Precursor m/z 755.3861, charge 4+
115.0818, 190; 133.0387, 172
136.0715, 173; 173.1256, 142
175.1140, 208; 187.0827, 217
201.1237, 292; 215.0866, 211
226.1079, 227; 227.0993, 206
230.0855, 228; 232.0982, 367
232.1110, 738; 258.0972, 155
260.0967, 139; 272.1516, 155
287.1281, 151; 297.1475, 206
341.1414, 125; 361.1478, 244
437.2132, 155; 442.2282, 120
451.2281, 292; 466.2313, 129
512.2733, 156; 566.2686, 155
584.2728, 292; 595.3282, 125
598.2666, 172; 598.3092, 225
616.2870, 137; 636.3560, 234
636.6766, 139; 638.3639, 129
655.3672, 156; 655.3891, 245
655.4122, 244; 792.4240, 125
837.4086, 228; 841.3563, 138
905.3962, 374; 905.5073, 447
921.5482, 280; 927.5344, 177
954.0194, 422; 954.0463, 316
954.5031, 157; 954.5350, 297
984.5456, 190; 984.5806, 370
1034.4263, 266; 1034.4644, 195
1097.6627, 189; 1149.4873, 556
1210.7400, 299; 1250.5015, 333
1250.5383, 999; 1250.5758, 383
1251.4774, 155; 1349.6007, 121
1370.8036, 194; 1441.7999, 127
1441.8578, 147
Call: SLAPQAGTEPC(+57.02)PPEAAAC(+57.02)LLGGSKPVNLGR, 90%
Mods: carbamidomethylation on C11 and carbamidomethylation on C18 | Chemical formula: C128H212N38O42S2 | Calculated monoisotopic mass: 3017.5063 Da | Precursor error: +3.0 ppm | Share of listed intensity explained: 18% | Bonds covered: 9 of 29 | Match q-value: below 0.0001 | Protein match: Cation-independent mannose-6-phosphate receptor (IGF2R, P11717) | Species: Homo sapiens | Precursor neutral mass: 3017.515 Da | Order taken from the database: S1-L2, A3-C11, P12-E14, A17-C18, G22-K24, P25-R30
Fragment matches: a2 173.13, b2 201.12, y19+++ 636.36, y6-NH3 638.36, y6 655.39, y16++ 792.42, b9-H2O 837.41, y9 927.53, y19++ 954.02, y10 984.55, y11 1097.66, y12 1210.74, y14 1441.80

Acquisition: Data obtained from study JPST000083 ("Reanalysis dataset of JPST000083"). organism=Homo sapiens. Recorded for this sample: strain: 414C2 induced pluripotent stem cell line; material: cells. The proteins were cleaved with trypsin. Recorded on TripleTOF 5600.